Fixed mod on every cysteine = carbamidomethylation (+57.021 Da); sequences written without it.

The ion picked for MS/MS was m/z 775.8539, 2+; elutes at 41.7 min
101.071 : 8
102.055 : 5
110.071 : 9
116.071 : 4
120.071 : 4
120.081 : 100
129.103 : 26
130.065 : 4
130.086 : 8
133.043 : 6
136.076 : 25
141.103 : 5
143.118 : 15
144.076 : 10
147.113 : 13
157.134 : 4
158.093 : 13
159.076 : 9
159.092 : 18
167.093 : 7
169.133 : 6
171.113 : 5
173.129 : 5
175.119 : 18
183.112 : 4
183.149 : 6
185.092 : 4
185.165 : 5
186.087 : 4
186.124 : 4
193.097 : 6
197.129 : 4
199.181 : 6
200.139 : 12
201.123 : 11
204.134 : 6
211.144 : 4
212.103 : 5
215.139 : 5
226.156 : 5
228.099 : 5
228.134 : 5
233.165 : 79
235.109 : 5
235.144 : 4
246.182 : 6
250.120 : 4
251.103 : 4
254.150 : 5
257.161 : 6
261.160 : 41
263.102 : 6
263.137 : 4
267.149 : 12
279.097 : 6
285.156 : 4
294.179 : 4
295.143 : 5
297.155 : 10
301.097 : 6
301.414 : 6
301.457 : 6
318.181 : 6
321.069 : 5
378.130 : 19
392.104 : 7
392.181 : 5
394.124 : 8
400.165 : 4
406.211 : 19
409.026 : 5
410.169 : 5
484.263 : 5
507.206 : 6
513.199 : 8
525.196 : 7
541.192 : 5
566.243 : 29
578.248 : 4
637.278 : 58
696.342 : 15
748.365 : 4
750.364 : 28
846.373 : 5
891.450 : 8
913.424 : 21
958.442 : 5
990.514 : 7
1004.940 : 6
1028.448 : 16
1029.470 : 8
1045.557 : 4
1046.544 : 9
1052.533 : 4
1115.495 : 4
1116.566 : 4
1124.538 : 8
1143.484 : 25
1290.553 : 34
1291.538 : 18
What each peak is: {"147.113": "y1", "246.182": "y2", "406.211": "y3", "566.243": "y4", "637.278": "y5", "750.364": "y6", "913.424": "y7", "1028.448": "y8", "1143.484": "y9", "1290.553": "y10", "261.160": "b2", "129.103": "y1-H2O", "130.086": "y1-NH3", "233.165": "a2", "235.109": "int FD-CO", "251.103": "int DY-CO", "263.102": "int FD", "267.149": "int FF-CO", "279.097": "int DY", "295.143": "int FF", "321.069": "int CC", "378.130": "int FDD", "392.104": "int ACC", "392.181": "int DYI", "394.124": "int DDY", "410.169": "int FFD", "507.206": "int DDYI", "525.196": "int FFDD", "541.192": "int FDDY", "120.081": "imm F", "133.043": "imm C(cam)", "136.076": "imm Y"}
Peptide candidates: {"IFFDDYIACCVK": "very strong"}
Mods: only the fixed ones | Theoretical neutral mass: 1549.6945 Da | Error: -0.8 ppm | Cleavages seen: 10 of 11 | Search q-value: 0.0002 | Observed mass: 1549.693 Da | Order taken from the database: I1-F2

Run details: The biological source of the sample is Equus caballus. The sample: material: embryo (conceptus). Proteolysis: trypsin. Which instrument and fragmentation? Q Exactive HF and HCD.